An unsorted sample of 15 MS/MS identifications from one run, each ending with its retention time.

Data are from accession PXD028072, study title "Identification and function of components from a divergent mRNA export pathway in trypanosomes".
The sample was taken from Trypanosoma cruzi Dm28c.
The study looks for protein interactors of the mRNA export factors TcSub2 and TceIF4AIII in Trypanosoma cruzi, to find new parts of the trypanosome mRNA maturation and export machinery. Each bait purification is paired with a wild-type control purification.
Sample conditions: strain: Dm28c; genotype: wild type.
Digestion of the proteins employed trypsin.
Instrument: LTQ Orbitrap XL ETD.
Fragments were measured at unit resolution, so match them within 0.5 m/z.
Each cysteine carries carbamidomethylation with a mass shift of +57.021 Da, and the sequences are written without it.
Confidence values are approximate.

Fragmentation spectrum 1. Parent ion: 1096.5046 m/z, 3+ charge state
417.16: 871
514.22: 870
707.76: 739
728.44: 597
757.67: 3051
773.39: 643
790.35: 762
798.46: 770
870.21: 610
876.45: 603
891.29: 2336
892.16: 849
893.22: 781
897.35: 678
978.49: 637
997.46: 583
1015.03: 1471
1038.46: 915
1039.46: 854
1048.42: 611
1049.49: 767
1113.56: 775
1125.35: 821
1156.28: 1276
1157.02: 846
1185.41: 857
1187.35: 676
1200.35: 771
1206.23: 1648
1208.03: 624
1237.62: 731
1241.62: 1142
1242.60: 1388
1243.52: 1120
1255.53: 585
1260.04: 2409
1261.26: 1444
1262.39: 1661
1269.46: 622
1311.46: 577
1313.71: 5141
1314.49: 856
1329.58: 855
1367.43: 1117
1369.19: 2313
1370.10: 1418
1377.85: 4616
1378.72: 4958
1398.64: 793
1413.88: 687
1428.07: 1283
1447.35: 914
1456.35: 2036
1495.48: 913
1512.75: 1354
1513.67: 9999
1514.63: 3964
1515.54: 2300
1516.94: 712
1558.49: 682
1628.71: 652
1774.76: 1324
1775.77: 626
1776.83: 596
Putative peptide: YVDGVESQVFHPSTLDPSSFGFTEEDLER
How sure: very high, 99%
Other possibilities: n/a
Identified fragments:
- 1513.67: y(13)
- 1378.72: b(25)++
- 1377.85: y(24)++
- 1514.63: y(13) iso1
- 757.67: y(13)++
- 891.29: y(7)
- 1242.60: y(10)
- 1774.76: b(16)
- 1156.28: y(20)++
- 1038.46: y(8)
- 1495.48: y(13)-H2O
- 417.16: y(3)
- 514.22: y(4)-H2O
- 1329.58: y(11)
- 892.16: y(7) iso1
- 1125.35: b(21)++
- 1398.64: y(12)-H2O
- 790.35: y(6)
- 1628.71: y(14)
- 773.39: y(6)-NH3
- 1775.77: b(16) iso1
- 1269.46: y(22)++
- 1311.46: y(11)-H2O
Recorded at 65.2 min

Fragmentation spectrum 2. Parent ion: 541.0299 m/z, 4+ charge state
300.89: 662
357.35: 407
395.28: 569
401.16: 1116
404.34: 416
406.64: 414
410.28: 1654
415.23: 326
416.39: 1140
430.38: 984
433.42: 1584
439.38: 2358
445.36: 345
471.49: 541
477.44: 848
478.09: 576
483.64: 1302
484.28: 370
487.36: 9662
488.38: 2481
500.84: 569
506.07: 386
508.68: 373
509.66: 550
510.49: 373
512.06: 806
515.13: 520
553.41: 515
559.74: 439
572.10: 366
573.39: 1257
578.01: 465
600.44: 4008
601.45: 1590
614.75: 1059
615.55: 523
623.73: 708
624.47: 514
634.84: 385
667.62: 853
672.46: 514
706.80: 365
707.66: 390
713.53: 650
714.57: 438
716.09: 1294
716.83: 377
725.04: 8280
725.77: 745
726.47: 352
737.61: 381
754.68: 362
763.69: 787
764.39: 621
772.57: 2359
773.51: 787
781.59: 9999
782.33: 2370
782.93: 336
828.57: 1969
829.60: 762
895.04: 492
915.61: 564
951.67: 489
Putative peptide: EKEEASKDNNTSDLLGGLLK
How sure: very high, 99%
Other possibilities: n/a
Identified fragments:
- 781.59: b(14)++
- 487.36: y(5)
- 725.04: b(13)++
- 600.44: y(6)
- 488.38: y(5) iso1
- 772.57: b(14)-H2O++
- 828.57: y(8)
- 601.45: y(6) iso1
- 483.64: b(13)+++
- 716.09: b(13)-H2O++
- 573.39: b(10)++
- 416.39: b(11)+++
- 614.75: b(11)-H2O++ or y(12)-NH3++
- 430.38: y(4)
- 667.62: b(12)++
- 829.60: y(8) iso1
- 713.53: y(7)
- 915.61: y(9)
- 895.04: b(17)++
- 951.67: b(18)++
Recorded at 49.3 min

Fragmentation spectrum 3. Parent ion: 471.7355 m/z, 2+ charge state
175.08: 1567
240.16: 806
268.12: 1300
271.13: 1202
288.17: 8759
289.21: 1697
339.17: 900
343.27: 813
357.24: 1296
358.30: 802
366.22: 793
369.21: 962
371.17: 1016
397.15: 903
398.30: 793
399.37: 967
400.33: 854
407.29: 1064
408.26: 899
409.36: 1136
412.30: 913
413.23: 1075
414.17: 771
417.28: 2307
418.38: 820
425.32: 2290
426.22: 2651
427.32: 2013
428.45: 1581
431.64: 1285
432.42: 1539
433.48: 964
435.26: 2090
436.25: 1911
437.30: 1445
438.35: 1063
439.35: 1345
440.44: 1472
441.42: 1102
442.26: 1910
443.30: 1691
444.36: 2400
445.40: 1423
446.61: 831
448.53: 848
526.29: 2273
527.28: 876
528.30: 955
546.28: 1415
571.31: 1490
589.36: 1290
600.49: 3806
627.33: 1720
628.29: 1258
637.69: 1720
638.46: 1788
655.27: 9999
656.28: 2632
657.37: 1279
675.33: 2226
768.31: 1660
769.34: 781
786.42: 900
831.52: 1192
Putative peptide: [-17.0265]-QREEELR
How sure: very high, 99%
Other possibilities: n/a
Identified fragments:
- 655.27: b(5)
- 288.17: y(2)
- 656.28: b(5) iso1
- 417.28: y(3)
- 526.29: b(4)
- 675.33: y(5)
- 768.31: b(6)
- 175.08: y(1)
- 546.28: y(4)
- 268.12: b(2)
- 271.13: y(2)-NH3
- 831.52: y(6)
- 369.21: a(3)
- 528.30: y(4)-H2O
- 397.15: b(3)
- 527.28: b(4) iso1
- 418.38: y(3) iso1
- 240.16: a(2)
- 769.34: b(6) iso1
Recorded at 27.2 min

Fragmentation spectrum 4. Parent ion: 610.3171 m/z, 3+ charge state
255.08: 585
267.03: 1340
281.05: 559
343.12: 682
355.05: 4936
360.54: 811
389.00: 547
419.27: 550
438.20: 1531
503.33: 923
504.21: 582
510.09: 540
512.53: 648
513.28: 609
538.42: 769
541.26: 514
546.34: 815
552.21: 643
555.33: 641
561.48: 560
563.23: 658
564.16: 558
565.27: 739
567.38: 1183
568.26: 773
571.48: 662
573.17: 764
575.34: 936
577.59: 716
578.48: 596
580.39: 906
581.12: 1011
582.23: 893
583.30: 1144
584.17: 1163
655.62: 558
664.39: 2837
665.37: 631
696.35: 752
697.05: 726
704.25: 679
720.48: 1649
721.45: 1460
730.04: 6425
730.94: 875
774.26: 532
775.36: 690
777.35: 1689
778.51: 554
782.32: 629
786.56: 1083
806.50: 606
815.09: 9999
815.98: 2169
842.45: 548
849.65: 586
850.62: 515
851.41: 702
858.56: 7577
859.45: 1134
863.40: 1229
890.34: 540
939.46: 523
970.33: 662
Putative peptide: ISGLMADHNLGPNAPPPK
How sure: very high, 99%
Other possibilities: n/a
Identified fragments:
- 815.09: y(16)++
- 858.56: y(17)++
- 730.04: y(14)++
- 664.39: y(13)++
- 777.35: y(8)
- 720.48: y(7)
- 438.20: y(4)
- 786.56: y(15)++
- 546.34: b(11)-H2O++
- 573.17: b(6)
- 696.35: b(14)++
- 571.48: y(11)++
- 778.51: y(8) iso1
- 890.34: y(9)
- 939.46: b(9)
Recorded at 40.8 min

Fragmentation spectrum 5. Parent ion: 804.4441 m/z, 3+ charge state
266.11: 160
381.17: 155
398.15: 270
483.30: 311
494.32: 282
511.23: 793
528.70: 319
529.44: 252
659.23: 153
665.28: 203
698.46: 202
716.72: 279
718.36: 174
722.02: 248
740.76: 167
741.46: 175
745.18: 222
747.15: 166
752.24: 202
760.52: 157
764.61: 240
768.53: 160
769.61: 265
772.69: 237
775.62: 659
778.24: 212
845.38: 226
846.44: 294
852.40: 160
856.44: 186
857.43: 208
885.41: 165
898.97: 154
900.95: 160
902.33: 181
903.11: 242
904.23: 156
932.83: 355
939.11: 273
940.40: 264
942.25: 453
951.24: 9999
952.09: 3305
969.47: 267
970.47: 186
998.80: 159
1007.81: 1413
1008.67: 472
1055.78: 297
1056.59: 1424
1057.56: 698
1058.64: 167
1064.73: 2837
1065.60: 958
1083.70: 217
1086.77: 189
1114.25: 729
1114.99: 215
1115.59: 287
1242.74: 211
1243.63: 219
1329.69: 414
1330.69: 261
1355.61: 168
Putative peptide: SPVNIPTFLLSGEPIQNESLKK
How sure: very high, 99%
Other possibilities: n/a
Identified fragments:
- 951.24: y(17)++
- 1064.73: y(19)++
- 1056.59: y(9)
- 1007.81: y(18)++
- 511.23: b(5)
- 1114.25: y(20)++
- 1057.56: y(9) iso1
- 1329.69: y(12)
- 483.30: a(5)
- 846.44: y(7)
- 494.32: b(5)-NH3
- 398.15: b(4)
- 969.47: b(9)
- 1330.69: y(12) iso1
- 722.02: y(13)++
- 1242.74: y(11)
- 665.28: y(12)++
- 970.47: b(9) iso1
- 856.44: b(8)
Recorded at 61.3 min

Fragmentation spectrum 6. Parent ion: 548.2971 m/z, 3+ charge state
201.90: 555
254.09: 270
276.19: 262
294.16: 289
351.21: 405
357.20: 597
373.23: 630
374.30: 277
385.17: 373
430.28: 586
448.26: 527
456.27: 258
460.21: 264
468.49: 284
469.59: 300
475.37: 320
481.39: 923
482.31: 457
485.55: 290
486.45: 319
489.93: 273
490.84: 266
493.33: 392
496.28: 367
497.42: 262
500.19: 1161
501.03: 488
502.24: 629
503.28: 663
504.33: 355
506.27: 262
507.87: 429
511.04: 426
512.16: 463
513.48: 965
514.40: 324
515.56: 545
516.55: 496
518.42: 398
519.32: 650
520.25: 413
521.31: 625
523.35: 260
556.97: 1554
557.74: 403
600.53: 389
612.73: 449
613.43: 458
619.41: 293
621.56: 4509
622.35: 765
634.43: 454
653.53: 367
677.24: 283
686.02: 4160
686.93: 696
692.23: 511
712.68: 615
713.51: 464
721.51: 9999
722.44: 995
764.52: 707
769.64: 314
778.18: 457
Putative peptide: SNAEELRENAVVLAK
How sure: very high, 99%
Other possibilities: n/a
Identified fragments:
- 721.51: y(13)++
- 621.56: y(11)++
- 686.02: y(12)++
- 556.97: y(10)++
- 500.19: y(9)++
- 513.48: b(9)-H2O++ or y(14)-H2O+++
- 481.39: y(13)+++
- 430.28: y(4)
- 600.53: y(6)
Recorded at 39.8 min

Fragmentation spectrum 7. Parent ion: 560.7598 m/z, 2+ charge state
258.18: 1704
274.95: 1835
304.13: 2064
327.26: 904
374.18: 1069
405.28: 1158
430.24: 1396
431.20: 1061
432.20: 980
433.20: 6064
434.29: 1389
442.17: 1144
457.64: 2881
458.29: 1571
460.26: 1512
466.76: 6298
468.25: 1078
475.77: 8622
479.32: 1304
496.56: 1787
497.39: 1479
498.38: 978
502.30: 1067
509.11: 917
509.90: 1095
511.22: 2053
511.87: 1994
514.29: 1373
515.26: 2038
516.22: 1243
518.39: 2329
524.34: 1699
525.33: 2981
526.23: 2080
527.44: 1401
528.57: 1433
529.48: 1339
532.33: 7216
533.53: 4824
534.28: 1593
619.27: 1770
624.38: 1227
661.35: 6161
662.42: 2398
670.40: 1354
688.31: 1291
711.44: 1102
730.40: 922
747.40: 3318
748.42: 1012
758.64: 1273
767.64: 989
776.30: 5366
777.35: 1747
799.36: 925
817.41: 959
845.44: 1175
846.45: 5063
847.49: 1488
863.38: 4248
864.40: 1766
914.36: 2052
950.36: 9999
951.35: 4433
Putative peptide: GLSSDEVEER
How sure: very high, 99%
Other possibilities: n/a
Identified fragments:
- 950.36: y(8)
- 475.77: y(8)++
- 532.33: y(4)
- 661.35: y(5)
- 433.20: y(3)
- 776.30: y(6)
- 951.35: y(8) iso1
- 863.38: y(7)
- 662.42: y(5) iso1
- 304.13: y(2)
- 515.26: y(4)-NH3
- 864.40: y(7) iso1
- 777.35: y(6) iso1
- 258.18: b(3)
- 460.26: b(5)
- 434.29: y(3) iso1
- 514.29: y(4)-H2O
- 688.31: b(7)
- 442.17: b(5)-H2O
- 817.41: b(8)
- 799.36: b(8)-H2O
Recorded at 30.5 min

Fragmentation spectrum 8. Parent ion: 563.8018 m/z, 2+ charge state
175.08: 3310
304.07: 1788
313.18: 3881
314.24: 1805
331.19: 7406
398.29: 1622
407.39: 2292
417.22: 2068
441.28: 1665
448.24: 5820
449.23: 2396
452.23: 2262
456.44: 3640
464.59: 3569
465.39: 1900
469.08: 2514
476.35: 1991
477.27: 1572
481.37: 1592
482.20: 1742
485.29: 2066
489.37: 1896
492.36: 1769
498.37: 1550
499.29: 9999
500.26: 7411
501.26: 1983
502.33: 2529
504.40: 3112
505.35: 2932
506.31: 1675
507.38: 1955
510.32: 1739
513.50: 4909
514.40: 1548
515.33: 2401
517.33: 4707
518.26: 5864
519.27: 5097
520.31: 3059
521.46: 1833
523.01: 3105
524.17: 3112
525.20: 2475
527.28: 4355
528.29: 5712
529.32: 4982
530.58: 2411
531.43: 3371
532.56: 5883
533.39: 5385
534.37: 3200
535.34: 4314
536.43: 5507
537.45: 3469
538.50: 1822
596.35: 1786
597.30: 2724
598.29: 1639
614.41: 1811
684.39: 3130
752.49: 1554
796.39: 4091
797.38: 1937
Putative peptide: TPNLSPADRR
How sure: high, 95%
Other possibilities: n/a
Identified fragments:
- 331.19: y(2)
- 513.50: y(9)++
- 517.33: y(4)
- 796.39: b(8)
- 313.18: b(3)
- 175.08: y(1)
- 597.30: y(5)-NH3
- 485.29: a(5)
- 797.38: b(8) iso1
- 614.41: y(5)
- 596.35: y(5)-H2O
- 398.29: a(4)
Recorded at 26.7 min

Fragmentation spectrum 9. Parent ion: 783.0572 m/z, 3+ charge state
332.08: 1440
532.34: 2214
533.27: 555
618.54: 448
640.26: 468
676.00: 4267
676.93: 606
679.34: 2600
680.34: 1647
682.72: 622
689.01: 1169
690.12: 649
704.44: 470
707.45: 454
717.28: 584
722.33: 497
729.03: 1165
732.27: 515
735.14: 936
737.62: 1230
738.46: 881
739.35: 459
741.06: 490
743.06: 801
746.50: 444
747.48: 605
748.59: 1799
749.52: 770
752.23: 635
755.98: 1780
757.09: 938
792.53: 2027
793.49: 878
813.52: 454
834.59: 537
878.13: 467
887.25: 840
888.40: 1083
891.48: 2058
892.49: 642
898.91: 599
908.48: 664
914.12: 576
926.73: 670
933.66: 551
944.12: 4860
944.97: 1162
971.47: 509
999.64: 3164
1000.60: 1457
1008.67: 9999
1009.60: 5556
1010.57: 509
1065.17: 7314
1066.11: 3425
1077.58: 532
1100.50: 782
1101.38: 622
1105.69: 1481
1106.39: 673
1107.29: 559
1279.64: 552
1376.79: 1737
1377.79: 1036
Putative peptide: M[+15.9949]AIENCVHPTTGEVIFPLFR
How sure: very high, 99%
Other possibilities: n/a
Identified fragments:
- 1008.67: y(17)++
- 1065.17: y(18)++
- 944.12: y(16)++
- 999.64: y(17)-H2O++
- 679.34: y(5)
- 532.34: y(4)
- 891.48: y(7)
- 792.53: y(6)
- 748.59: y(13)-H2O++
- 1376.79: y(12)
- 332.08: b(3)
- 689.01: y(12)++
- 729.03: b(13)++
- 1377.79: y(12) iso1
- 735.14: b(6)
- 793.49: y(6) iso1
- 887.25: y(15)++
- 1100.50: y(19)++
- 908.48: b(16)++
- 892.49: y(7) iso1
- 717.28: b(6)-H2O
- 533.27: y(4) iso1
- 1279.64: y(11)
- 1077.58: y(9)
- 971.47: b(8)
- 640.26: y(11)++
Recorded at 60.2 min

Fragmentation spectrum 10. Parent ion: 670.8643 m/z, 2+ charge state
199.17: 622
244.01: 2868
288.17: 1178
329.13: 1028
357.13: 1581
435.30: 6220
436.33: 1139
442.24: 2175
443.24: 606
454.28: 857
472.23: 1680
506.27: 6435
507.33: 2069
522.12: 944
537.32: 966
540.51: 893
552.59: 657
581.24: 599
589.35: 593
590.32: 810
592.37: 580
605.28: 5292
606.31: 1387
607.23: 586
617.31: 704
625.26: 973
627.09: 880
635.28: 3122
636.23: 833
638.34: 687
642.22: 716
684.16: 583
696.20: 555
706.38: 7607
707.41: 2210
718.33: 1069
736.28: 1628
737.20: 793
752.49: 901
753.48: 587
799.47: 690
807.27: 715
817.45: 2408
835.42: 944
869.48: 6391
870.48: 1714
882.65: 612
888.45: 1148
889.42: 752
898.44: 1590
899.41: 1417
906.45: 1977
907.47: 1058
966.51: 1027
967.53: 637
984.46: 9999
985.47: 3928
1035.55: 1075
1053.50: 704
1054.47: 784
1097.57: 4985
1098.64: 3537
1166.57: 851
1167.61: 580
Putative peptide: SGVIDYTVAFLR
How sure: very high, 99%
Other possibilities: n/a
Identified fragments:
- 984.46: y(8)
- 706.38: y(6)
- 506.27: y(4)
- 869.48: y(7)
- 435.30: y(3)
- 605.28: y(5)
- 1097.57: y(9)
- 985.47: y(8) iso1
- 1098.64: y(9) iso1
- 635.28: b(6)
- 244.01: b(3)
- 817.45: b(8)-H2O
- 707.41: y(6) iso1
- 507.33: y(4) iso1
- 906.45: b(9)
- 870.48: y(7) iso1
- 472.23: b(5)
- 736.28: b(7)
- 357.13: b(4)
- 606.31: y(5) iso1
- 288.17: y(2)
- 888.45: b(9)-H2O
- 436.33: y(3) iso1
- 1035.55: b(10)-H2O
- 718.33: b(7)-H2O
- 907.47: b(9) iso1
- 329.13: a(4)
- 966.51: y(8)-H2O
- 835.42: b(8)
- 454.28: b(5)-H2O
- 1166.57: b(11)
- 636.23: b(6) iso1
- 737.20: b(7) iso1
- 617.31: b(6)-H2O
- 1053.50: b(10)
- 1167.61: b(11) iso1
Recorded at 66.5 min

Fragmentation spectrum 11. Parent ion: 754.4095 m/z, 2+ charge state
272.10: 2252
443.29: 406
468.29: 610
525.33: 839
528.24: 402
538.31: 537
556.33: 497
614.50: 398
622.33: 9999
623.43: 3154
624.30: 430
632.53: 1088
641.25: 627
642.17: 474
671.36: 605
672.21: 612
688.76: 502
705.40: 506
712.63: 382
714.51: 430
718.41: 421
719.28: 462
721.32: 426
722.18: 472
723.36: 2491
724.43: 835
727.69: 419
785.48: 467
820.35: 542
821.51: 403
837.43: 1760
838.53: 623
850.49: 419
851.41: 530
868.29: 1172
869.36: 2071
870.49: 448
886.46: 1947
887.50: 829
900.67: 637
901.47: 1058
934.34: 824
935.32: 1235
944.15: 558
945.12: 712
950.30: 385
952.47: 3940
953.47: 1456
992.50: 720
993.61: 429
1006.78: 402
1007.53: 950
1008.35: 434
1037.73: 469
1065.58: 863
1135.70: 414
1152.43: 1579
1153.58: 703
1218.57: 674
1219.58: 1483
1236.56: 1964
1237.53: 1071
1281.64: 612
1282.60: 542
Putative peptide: LLESLDNTPGPVPR
How sure: very high, 99%
Other possibilities: n/a
Identified fragments:
- 622.33: y(6)
- 952.47: y(9)
- 623.43: y(6) iso1
- 723.36: y(7)
- 272.10: y(2)
- 869.36: b(8)-NH3
- 1236.56: b(12)
- 886.46: b(8)
- 837.43: y(8)
- 1152.43: y(11)
- 1219.58: b(12)-NH3
- 953.47: y(9) iso1
- 632.53: y(12)-H2O++
- 1237.53: b(12) iso1
- 1065.58: y(10)
- 525.33: y(5)
- 724.43: y(7) iso1
- 887.50: b(8) iso1
- 1153.58: y(11) iso1
- 1218.57: b(12)-H2O
- 641.25: y(12)++
- 838.53: y(8) iso1
- 1281.64: y(12)
- 468.29: y(4)
- 671.36: b(6)
- 820.35: y(8)-NH3
- 1282.60: y(12) iso1
- 538.31: b(5)-H2O
- 705.40: y(7)-H2O
- 556.33: b(5)
- 785.48: b(7)
- 870.49: b(8)-NH3 iso1
- 443.29: b(4)
- 528.24: a(5)
Recorded at 49.9 min

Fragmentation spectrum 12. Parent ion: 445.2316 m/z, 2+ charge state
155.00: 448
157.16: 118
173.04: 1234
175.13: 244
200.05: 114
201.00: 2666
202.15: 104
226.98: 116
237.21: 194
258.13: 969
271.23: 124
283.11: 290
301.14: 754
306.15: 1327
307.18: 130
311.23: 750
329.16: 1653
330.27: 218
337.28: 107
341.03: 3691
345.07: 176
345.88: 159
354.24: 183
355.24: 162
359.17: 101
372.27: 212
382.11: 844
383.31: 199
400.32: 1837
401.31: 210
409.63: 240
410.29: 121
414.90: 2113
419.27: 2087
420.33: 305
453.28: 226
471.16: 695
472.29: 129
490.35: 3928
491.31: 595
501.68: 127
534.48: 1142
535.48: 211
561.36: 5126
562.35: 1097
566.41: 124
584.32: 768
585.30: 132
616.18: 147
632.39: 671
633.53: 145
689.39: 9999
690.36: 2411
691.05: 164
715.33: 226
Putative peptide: AEGAAALMR
How sure: very high, 99%
Other possibilities: n/a
Identified fragments:
- 689.39: y(7)
- 561.36: y(5)
- 490.35: y(4)
- 201.00: b(2)
- 690.36: y(7) iso1
- 419.27: y(3)
- 400.32: b(5)
- 329.16: b(4)
- 306.15: y(2)
- 173.04: a(2)
- 562.35: y(5) iso1
- 258.13: b(3)
- 382.11: b(5)-H2O
- 584.32: b(7)
- 301.14: a(4)
- 311.23: b(4)-H2O
- 471.16: b(6)
- 632.39: y(6)
- 491.31: y(4) iso1
- 420.33: y(3) iso1
- 175.13: y(1)
- 453.28: b(6)-H2O
- 715.33: b(8)
- 372.27: a(5)
- 383.31: b(5)-H2O iso1
- 633.53: y(6) iso1
- 585.30: b(7) iso1
Recorded at 34.9 min

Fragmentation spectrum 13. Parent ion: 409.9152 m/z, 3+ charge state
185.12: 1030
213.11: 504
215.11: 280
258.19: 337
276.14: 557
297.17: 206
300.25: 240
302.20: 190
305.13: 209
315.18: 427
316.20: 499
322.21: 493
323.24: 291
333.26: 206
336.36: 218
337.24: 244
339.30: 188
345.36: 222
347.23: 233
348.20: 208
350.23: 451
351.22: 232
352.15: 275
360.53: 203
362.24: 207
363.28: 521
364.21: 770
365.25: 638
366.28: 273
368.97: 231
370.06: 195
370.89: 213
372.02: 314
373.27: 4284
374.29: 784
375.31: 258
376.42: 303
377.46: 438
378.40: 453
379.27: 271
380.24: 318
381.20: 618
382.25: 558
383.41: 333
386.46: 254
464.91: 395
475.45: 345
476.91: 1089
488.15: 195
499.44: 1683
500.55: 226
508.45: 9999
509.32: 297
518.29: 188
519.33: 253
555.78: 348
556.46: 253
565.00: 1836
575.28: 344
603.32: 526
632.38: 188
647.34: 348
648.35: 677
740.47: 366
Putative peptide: VISPALKKDEK
How sure: very high, 99%
Other possibilities: n/a
Identified fragments:
- 508.45: y(9)++
- 373.27: y(3)-H2O
- 565.00: y(10)++
- 499.44: y(9)-H2O++
- 476.91: b(9)++
- 185.12: a(2)
- 374.29: y(3)-H2O iso1
- 276.14: y(2)
- 213.11: b(2)
- 647.34: y(5)
- 519.33: y(4)
- 300.25: b(3)
Recorded at 24.6 min

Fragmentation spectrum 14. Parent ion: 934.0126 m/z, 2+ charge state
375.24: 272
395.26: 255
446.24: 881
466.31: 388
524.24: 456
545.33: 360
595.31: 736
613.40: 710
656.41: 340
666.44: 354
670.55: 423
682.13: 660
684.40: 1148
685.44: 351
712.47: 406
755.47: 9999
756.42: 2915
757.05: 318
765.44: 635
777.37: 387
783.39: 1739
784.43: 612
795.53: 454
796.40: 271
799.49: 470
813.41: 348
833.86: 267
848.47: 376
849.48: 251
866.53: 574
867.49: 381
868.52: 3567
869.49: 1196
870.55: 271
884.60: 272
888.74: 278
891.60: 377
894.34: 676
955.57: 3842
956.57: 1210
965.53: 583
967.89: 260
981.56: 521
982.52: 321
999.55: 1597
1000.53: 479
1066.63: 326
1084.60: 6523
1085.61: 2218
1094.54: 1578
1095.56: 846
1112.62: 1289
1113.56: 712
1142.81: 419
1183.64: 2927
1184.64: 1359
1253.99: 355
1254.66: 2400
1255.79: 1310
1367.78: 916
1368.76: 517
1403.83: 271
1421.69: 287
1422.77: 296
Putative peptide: AEEGLLAVESLPLVAAER
How sure: very high, 99%
Other possibilities: n/a
Identified fragments:
- 755.47: y(7)
- 1084.60: y(10)
- 955.57: y(9)
- 868.52: y(8)
- 1183.64: y(11)
- 756.42: y(7) iso1
- 1254.66: y(12)
- 1085.61: y(10) iso1
- 783.39: b(8)
- 999.55: b(10)
- 1094.54: b(11)-H2O
- 1184.64: y(11) iso1
- 1255.79: y(12) iso1
- 1112.62: b(11)
- 956.57: y(9) iso1
- 869.49: y(8) iso1
- 684.40: b(7)
- 1367.78: y(13)
- 446.24: y(4)
- 1095.56: b(11)-H2O iso1
- 595.31: b(6)-H2O
- 1113.56: b(11) iso1
- 613.40: b(6)
- 765.44: b(8)-H2O
- 784.43: b(8) iso1
- 981.56: b(10)-H2O
- 1368.76: y(13) iso1
- 1000.53: b(10) iso1
- 545.33: y(5)
- 666.44: b(7)-H2O
- 685.44: b(7) iso1
- 656.41: a(7)
- 1066.63: y(10)-H2O
- 982.52: b(10)-H2O iso1
- 1422.77: b(14) iso1
- 1421.69: b(14)
- 375.24: y(3)
- 1403.83: b(14)-H2O
Recorded at 68.6 min

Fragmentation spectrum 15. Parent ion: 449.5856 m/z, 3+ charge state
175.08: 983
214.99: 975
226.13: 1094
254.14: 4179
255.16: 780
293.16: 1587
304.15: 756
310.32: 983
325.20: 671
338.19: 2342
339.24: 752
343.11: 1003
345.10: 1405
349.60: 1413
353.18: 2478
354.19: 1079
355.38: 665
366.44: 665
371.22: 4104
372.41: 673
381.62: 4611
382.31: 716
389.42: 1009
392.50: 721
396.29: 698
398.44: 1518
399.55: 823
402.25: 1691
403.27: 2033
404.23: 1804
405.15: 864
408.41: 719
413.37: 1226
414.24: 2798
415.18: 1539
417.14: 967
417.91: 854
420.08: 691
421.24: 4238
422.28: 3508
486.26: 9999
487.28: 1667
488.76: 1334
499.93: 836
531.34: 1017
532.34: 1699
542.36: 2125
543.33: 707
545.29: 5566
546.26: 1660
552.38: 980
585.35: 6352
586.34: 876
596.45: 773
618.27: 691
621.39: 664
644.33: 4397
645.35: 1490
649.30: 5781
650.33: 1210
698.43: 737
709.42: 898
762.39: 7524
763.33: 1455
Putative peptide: RLDTYLVDPVR
How sure: very high, 99%
Other possibilities: n/a
Identified fragments:
- 486.26: y(4) or b(4)
- 762.39: b(6)
- 585.35: y(5)
- 649.30: b(5)
- 381.62: b(6)++
- 371.22: y(3)
- 353.18: y(3)-H2O
- 293.16: y(5)++
- 763.33: b(6) iso1
- 488.76: b(8)++
- 650.33: b(5) iso1
- 175.08: y(1)
- 586.34: y(5) iso1
- 698.43: y(6)
- 372.41: y(3) iso1
- 325.20: b(5)++
Recorded at 47.0 min